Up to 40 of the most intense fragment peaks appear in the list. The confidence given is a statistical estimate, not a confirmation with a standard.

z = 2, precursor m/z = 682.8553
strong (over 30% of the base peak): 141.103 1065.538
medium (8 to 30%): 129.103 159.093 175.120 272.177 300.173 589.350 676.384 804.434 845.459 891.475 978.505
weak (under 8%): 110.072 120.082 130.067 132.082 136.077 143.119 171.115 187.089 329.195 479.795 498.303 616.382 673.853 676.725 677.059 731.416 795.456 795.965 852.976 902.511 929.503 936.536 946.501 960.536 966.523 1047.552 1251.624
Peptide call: IWSSSQSPFAVR
Match confidence: 99%
Could also be: none
Molecular formula: C62H93N17O18
Monoisotopic mass: 1363.6884 Da
Precursor mass error: +5.6 ppm
Share of listed intensity explained: 60%
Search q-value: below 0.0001
Protein match: 4-hydroxybenzoyl-CoA reductase subunit alpha (DEACI_1597, A0A8S0WN18)
Position in protein: 230-241
Taxon: Acididesulfobacillus acetoxydans
Order not shown by the fragments: P8-V11
Peak assignments:
  120.082 imm(F)
  143.119 int(AV-CO)
  159.093 imm(W)
  171.115 int(AV)
  175.120 y1
  272.177 a2
  300.173 b2
  589.350 y5
  673.853 precursor-H2O 2+
  676.384 y6
  804.434 y7
  891.475 y8
  978.505 y9
  1065.538 y10
  1251.624 y11

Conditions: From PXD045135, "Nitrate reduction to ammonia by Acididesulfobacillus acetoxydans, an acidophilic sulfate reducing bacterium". Sample organism: Acididesulfobacillus acetoxydans. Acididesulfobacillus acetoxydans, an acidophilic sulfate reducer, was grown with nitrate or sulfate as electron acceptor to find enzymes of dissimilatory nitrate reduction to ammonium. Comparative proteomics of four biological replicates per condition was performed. Sample conditions: strain: DSM 29876; material: cells; medium: anoxic basal medium with glycerol and yeast extract; time: mid-exponential phase; treatment: sulfate as electron acceptor (20 mM sulfate). The digestion used trypsin. The measurements used Orbitrap Exploris 480 as the mass spectrometer and HCD for fragmentation.